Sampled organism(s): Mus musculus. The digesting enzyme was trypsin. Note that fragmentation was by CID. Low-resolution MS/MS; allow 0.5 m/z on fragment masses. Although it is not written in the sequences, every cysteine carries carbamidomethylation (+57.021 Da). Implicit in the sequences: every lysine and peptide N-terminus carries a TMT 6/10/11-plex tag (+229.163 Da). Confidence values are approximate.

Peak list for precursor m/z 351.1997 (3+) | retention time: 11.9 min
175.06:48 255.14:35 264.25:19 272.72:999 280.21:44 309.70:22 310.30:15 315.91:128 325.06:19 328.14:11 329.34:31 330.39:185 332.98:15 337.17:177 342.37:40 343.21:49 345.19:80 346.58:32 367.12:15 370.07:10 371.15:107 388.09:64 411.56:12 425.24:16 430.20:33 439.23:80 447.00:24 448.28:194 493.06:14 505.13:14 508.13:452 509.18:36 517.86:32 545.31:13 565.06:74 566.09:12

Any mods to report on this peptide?
No, none.

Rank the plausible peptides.
YDGVGRR
How sure: confident, 98%

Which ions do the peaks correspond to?
175.06: y1 | 272.72: y5 2+ | 330.39: y6 2+ | 371.15: y3-NH3 | 388.09: y3 | 439.23: b6 2+ | 508.13: b2 | 509.18: b2 isotope | 565.06: b3 | 566.09: b3 isotope

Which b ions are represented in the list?
b2, b3 and b6.